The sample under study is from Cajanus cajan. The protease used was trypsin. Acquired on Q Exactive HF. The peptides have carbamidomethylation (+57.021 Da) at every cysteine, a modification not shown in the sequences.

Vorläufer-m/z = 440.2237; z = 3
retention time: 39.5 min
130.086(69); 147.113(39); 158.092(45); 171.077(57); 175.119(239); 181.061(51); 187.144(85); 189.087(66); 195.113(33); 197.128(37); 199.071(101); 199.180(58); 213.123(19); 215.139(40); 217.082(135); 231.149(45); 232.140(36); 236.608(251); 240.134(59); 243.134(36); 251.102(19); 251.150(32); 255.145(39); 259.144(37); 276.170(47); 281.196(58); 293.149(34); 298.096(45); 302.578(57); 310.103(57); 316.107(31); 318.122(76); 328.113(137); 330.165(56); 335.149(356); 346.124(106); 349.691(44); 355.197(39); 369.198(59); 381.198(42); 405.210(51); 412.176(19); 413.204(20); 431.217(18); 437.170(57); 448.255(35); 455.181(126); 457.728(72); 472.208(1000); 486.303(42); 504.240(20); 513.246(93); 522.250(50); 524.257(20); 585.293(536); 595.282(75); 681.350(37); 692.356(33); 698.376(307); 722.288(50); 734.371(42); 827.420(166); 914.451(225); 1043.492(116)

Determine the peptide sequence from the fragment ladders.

The 3+ precursor at m/z 440.2237 corresponds to a neutral mass of 1317.649 Da.

y series from the C-terminal end, starting value H2O + H+ (19.018):
y1 175.119: +156.101 = R
y2 335.149: +160.030 = C(+57.02)
y3 472.208: +137.059 = H
y4 585.293: +113.085 = L/I
y5 698.376: +113.083 = L/I
y6 827.420: +129.044 = E
y7 914.451: +87.031 = S
y8 1043.492: +129.041 = E
Last y ion to whole peptide (MH+): 275.16 = perhaps F + K (order unknown)

The b-ion series, read from the N-terminus, with a start of 1.007 (one proton):
b2 276.170: +275.163 = perhaps F + K (order unknown)
b3 405.210: +129.040 = E
b? 734.371: +329.161 = an unresolved gap

These singly charged ions give only part of the sequence: [gap 275.163]ESELLHCR. Read L as L or I.

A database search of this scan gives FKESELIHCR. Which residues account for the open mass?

The gap of 275.163 is FK, calculated 275.163.
Calculated mass 1317.650 Da; observed 1317.649 Da.

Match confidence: 0.99
Peaks accounted for: y1 +R (175.119), y2 +C (335.149), y3 +H (472.208), y3(2+) (236.608), y4 +I (585.293), y4(2+) (293.149), y5 +L (698.376), y5(2+) (349.691), y6 +E (827.420), y7 +S (914.451), y7(2+) (457.728), y8 +E (1043.492), y8(2+) (522.250), b2 +FK (276.170), b3 +E (405.210), b6 +SEL (734.371), y1-NH3 (158.092), y2-NH3 (318.122), y3-NH3 (455.181), y5-NH3 (681.350), y8-H2O(2+) (513.246), b2-NH3 (259.144), internal-ES-CO (189.087), internal-ES-H2O (199.071), internal-EL-CO (215.139), internal-ES (217.082), internal-EL (243.134), internal-IH (251.150), internal-HC (298.096), internal-ESE-H2O (328.113), internal-SEL (330.165), internal-ESE (346.124)